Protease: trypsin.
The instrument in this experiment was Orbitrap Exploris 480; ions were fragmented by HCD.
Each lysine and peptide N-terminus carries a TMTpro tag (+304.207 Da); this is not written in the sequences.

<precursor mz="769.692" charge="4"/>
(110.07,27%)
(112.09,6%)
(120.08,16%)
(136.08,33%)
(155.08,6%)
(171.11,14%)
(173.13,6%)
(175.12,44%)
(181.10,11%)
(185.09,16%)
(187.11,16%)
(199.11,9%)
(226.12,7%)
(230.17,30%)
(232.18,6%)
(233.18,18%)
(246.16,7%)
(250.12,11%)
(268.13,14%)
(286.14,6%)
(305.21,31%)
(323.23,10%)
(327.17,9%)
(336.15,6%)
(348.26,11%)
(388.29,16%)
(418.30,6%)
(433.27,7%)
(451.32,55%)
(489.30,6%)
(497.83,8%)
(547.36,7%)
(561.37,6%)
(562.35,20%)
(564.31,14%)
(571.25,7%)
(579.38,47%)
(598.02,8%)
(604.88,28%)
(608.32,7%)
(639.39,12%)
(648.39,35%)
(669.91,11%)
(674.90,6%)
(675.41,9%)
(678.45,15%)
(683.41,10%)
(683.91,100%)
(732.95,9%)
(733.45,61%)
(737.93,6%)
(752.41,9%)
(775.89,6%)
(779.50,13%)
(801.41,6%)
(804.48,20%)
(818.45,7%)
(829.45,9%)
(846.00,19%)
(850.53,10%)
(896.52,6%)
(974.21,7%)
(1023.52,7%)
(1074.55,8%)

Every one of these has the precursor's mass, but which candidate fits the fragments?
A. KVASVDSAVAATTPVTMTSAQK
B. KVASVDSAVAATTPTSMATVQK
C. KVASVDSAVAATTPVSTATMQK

B = KVASVDSAVAATTPTSMATVQK. Matching the b and y ions to the spectrum gives 9 for A, 12 for B and 9 for C.

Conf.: near certain
Ions assigned:
- 171.11: int(VA)
- 181.10: int(TP-H2O)
- 187.11: int(SV)
- 199.11: int(TP)
- 268.13: int(PTS-H2O)
- 286.14: int(PTS)
- 305.21: tag ion
- 451.32: y1
- 497.83: b4 2+
- 547.36: b5 2+
- 561.37: y2-H2O
- 562.35: y2-NH3
- 579.38: y2
- 604.88: b6 2+
- 639.39: b7-H2O 2+
- 648.39: b7 2+
- 674.90: b8-H2O 2+
- 675.41: b8-H2O 2+ 13C
- 678.45: y3
- 683.91: b8 2+
- 733.45: b9 2+
- 779.50: y4
- 804.48: b11 2+
- 846.00: b12-H2O 2+
- 850.53: y5
- 896.52: b13-H2O 2+